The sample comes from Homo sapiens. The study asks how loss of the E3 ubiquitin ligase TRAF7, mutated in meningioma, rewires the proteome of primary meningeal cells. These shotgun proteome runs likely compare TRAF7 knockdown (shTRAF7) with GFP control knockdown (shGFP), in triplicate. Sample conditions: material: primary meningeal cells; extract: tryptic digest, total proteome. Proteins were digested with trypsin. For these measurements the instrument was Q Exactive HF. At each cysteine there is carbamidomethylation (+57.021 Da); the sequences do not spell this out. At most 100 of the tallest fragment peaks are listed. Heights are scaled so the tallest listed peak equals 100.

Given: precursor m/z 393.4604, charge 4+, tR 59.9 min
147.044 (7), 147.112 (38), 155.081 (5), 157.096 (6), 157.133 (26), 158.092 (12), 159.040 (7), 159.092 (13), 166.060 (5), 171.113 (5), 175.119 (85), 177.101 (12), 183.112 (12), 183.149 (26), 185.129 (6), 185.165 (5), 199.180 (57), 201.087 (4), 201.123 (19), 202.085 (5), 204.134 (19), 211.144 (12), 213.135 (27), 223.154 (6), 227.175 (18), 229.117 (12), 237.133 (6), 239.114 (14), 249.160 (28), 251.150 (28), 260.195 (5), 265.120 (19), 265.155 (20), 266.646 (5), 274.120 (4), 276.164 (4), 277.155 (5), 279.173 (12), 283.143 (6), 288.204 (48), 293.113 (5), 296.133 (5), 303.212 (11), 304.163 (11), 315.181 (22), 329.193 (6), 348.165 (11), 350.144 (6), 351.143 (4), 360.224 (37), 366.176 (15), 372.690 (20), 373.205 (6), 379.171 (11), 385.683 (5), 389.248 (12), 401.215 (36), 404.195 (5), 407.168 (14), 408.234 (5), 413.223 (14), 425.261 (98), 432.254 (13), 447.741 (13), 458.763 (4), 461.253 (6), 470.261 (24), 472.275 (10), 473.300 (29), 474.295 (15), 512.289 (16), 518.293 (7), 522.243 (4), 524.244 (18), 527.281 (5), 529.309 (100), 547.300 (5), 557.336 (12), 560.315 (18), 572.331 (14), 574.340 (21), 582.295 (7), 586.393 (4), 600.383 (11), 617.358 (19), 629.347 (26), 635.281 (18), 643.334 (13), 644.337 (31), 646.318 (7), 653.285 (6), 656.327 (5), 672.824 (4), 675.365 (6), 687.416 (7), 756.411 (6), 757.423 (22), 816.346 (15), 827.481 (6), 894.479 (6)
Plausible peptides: {"ILYEGTHLDPERK": "99%"}
Calculated monoisotopic mass: 1569.8151 Da
Precursor mass error: -1.7 ppm
Matched intensity: 24%
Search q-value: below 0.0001
Protein's organism: Homo sapiens
Stretches of unproven order: Y3-T6
Explained peaks: 147.11 y1 | 303.21 y2 | 432.25 y3 | 529.31 y4 | 265.16 y4++ | 644.34 y5 | 757.42 y6 | 894.48 y7 | 447.74 y7++ | 672.82 y11++ | 227.18 b2 | 512.29 y4-NH3 | 582.30 y10-H2O++ | 199.18 a2 | 296.13 int. GTH | 366.18 int. HLD